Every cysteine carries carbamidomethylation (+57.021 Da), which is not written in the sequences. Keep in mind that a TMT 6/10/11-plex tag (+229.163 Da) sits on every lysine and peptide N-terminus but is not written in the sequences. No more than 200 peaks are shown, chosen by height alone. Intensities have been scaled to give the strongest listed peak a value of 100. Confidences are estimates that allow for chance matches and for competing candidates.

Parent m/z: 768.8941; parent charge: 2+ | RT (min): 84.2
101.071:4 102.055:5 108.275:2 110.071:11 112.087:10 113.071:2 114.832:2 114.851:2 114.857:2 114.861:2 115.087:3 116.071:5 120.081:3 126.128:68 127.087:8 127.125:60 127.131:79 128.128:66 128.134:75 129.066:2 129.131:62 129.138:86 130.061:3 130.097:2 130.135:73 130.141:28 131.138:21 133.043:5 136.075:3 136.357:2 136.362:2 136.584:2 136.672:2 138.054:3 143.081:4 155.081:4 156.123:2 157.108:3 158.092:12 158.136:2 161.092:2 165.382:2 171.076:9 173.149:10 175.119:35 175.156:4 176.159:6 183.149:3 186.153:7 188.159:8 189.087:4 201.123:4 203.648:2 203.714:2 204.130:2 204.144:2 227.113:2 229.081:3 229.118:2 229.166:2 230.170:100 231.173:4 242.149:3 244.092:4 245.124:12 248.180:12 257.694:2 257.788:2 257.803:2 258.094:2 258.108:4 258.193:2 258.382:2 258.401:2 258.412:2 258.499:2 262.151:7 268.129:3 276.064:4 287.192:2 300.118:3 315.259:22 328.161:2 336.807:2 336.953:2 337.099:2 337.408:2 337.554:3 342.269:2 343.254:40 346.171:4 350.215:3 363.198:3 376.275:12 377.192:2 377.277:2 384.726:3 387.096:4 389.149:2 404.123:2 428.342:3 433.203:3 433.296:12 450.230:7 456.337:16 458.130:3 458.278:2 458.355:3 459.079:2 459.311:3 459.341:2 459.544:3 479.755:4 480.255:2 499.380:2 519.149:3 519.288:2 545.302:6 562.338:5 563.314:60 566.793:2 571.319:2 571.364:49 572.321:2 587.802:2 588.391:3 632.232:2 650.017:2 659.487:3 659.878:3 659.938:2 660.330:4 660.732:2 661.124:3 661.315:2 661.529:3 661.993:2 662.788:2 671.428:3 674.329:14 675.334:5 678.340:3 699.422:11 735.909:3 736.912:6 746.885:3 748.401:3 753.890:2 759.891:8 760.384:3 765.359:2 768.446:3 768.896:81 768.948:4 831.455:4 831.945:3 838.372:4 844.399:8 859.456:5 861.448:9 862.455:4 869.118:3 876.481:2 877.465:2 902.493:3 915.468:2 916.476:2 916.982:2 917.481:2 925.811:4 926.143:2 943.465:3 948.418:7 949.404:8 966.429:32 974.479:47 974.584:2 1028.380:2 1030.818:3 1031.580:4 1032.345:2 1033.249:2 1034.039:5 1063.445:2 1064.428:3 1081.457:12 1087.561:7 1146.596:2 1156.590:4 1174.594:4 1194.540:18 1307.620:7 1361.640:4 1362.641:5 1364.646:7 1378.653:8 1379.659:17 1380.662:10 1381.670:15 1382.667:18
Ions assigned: y1 (175.119), y2 (262.151), y3 (363.198), y4 (450.230), y5 (563.314), y6 (678.340), y7 (838.372), y8 (966.429), y9 (1081.457), y10 (1194.540), b1 (343.254), b2 (456.337), b3 (571.364), b4 (699.422), b5 (859.456), b6 (974.479), b7 (1087.561), b8 (1174.594), y1-H2O (157.108), y1-NH3 (158.092), y2-NH3 (245.124), y3-NH3 (346.171), y4-NH3 (433.203), y5-H2O (545.302), y6-H2O (660.330), y6-NH3 (661.315), y8-H2O (948.418), y8-NH3 (949.404), y9-H2O (1063.445), y9-NH3 (1064.428), b8-H2O (1156.590), a1 (315.259), a2 (428.342), a4 (671.428), a5 (831.455), a8 (1146.596), parent-H2O^2+ (759.891), parent^2+ (768.896), int ST-CO (161.092), int ST-H2O (171.076), int ST (189.087), int LS (201.123), int LD (229.118), int DQ (244.092), int CD (276.064), int CDL (389.149), int DQC (404.123), int DQCD (519.149), imm. Q (101.071), imm. R-NH3 (112.087), imm. C(cam) (133.043), whole tag (230.170), tag reporter (126.128), tag reporter (127.125), tag reporter (127.131), tag reporter (128.128), tag reporter (128.134), tag reporter (129.131), tag reporter (129.138), tag reporter (130.135), tag reporter (130.141), tag reporter (131.138), whole tag isotope (231.173)
Ranked matches:
  LLDQCDLSTSR - 0.99
Formula: C60[13C]4H110N17[15N]O23S | Mass error: -5.2 ppm | Bonds covered: 10 of 10 | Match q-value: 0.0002 | Neutral mass: 1535.774 Da | Order not shown by the fragments: none

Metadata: Sample source (organism): Mus musculus. Sample details: material: primary lung fibroblasts; tmt channels: control, hypoosmotic, hyperosmotic, low temperature, high temperature (duplicates) mixed in one run. Peptides were generated by digestion with trypsin. The spectra come from Q Exactive, and fragmentation was by HCD.